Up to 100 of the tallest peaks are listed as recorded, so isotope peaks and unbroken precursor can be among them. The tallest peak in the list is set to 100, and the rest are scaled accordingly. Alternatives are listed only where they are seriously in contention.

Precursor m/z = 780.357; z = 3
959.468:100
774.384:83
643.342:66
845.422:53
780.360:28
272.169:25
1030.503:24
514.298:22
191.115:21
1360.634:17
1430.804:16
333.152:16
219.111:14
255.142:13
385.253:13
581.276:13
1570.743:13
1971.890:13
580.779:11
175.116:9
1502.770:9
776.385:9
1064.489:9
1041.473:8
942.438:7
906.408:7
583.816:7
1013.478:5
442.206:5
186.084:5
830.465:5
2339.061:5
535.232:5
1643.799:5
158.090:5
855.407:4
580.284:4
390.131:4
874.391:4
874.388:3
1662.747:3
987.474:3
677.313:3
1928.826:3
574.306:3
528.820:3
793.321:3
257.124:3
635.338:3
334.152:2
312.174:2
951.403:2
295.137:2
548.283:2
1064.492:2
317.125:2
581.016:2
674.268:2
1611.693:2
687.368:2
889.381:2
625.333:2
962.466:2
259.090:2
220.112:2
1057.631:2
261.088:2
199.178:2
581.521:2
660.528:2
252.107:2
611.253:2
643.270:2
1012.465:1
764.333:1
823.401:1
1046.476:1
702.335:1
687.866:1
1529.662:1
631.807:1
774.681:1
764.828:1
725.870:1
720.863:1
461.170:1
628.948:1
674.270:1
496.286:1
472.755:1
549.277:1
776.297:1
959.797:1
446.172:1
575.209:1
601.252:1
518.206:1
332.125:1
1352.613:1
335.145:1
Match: KGTNFESGDDSTIISLSC[Carbamidomethyl]DHR
Assignment confidence: very likely, 90%
Mods: carbamidomethylation on C18; Bond coverage: 8 of 20; Observed mass: 2338.049 Da; Stretches of unproven order: K1-F5, S7-D9, D10-I13, S15-L16, S17-D19
Fragment matches: 158.090 (y1-NH3) | 175.116 (y1) | 312.174 (y2) | 548.283 (b5) | 611.253 (b12-H2O++) | 674.268 (y5) | 677.313 (b6) | 702.335 (y12++) | 774.681 (precursor-NH3+++) | 780.360 (precursor+++) | 874.388 (y7) | 987.474 (y8) | 1352.613 (b13) | 1662.747 (y15) | 2339.061 (precursor)

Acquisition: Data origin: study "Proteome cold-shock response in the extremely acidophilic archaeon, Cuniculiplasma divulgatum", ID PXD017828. Taxon: Cuniculiplasma divulgatum. Conditions of this sample: strain: S5 (JCM 30642T); material: cells; medium: modified DSMZ medium 88. Digested with trypsin.